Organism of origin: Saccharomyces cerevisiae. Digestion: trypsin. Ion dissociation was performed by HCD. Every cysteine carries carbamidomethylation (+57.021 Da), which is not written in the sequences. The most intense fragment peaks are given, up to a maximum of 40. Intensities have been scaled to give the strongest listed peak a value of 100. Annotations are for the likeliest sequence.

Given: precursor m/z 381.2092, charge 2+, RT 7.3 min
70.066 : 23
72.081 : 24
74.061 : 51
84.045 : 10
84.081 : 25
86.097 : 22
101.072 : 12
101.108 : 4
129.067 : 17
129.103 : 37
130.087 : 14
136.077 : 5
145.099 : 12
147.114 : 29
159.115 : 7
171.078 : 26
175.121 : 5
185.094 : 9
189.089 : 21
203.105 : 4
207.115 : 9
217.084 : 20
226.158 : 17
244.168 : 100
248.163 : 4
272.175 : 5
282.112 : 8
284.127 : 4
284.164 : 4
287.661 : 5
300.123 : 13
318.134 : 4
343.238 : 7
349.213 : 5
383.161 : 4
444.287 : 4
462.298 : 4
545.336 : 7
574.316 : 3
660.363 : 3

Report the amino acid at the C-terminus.
Lysine (K).

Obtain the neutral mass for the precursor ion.
That works out to 760.404 Da: (m/z − 1.00728) × 2.

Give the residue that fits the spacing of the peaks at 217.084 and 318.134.
Between the peaks lies a gap of 101.050, matching threonine (T), for which the residue mass is 101.048.

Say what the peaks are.
147.114 → y1 +K
244.168 → y2 +P
343.238 → y3 +V
444.287 → y4 +T
545.336 → y5 +T
660.363 → y6 +D
217.084 → b2 +TD
318.134 → b3 +T
129.103 → y1-H2O
130.087 → y1-NH3
226.158 → y2-H2O
300.123 → b3-H2O
74.061 → a1
189.089 → a2
185.094 → int TT-H2O
203.105 → int TT
70.066 → Imm-P
72.081 → Imm-V
84.081 → Imm-K-NH3
101.108 → Imm-K

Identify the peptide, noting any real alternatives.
{"TDTTVPK": "99%"}